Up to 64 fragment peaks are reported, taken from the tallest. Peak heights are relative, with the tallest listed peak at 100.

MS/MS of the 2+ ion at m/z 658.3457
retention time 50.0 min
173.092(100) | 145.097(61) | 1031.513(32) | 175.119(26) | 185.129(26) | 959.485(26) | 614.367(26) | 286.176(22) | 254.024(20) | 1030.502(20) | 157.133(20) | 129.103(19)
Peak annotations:
175.119	y1
614.367	y6
959.485	y9
1030.502	y10
173.092	b2
286.176	b3
145.097	a2
157.133	internal-AL-CO
185.129	internal-AL
Suggested sequence: TALADTELPTGAR [fairly high, 90%]
PTMs: none
Molecular formula: C55H94N16O21
Explained intensity: 82%
Cleavages seen: 5 of 12
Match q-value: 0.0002
Residues the ladder does not order: T1-A2, D5-E7, L8-A12

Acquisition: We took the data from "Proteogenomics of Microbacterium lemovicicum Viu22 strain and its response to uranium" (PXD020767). Species of origin: Microbacterium sp. LEw-1055. Recorded for this sample: strain: Viu22. Protein cleavage by trypsin. Tandem mass spectra were obtained on Q Exactive HF.